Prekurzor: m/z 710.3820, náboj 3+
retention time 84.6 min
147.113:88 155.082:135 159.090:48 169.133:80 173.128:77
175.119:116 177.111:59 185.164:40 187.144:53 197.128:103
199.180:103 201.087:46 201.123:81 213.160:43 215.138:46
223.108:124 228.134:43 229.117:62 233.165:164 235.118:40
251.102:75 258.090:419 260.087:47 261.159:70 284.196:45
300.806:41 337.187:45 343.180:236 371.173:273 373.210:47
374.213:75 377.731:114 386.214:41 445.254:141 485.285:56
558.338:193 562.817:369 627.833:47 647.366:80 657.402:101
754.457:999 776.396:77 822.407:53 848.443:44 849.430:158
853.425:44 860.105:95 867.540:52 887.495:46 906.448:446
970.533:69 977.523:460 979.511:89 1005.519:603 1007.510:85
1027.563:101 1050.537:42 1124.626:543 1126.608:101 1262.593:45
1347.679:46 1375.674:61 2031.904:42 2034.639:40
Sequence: MRLFVSDGVPGCLPVLAAAGR [99%]
PTMs: none | Precursor mass error: -2.0 ppm | Share of listed intensity explained: 74% | Cleavages seen: 14 of 20 | Protein: Methionine--tRNA ligase, cytoplasmic (MARS1, P56192) | Organism: Homo sapiens
Peak labels: 155.082 = PG internal; 169.133 = VP-CO internal; 175.119 = y1; 185.164 = VL-CO internal; 197.128 = VP internal; 201.123 = b3^2; 213.160 = VL internal; 233.165 = LF-CO internal; 258.090 = PGC internal; 260.087 = SDG internal; 261.159 = LF internal; 284.196 = VLA internal; 371.173 = PGCL internal; 374.213 = y4; 377.731 = y8^2; 445.254 = y5; 558.338 = y6; 562.817 = y12^2; 647.366 = b5; 657.402 = y7; 754.457 = y8; 849.430 = b7; 867.540 = y9; 906.448 = b8; 970.533 = y10; 977.523 = a9; 1005.519 = b9; 1027.563 = y11; 1124.626 = y12; 1262.593 = b12; 1375.674 = b13

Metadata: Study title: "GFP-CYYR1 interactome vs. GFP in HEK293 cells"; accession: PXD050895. Biological source: Homo sapiens. Conditions of this sample: strain: HEK293; material: cell lysate; extract: GFP-Trap affinity pull-down. enzyme=trypsin. Recorded with HCD fragmentation (instrument: Q Exactive HF-X).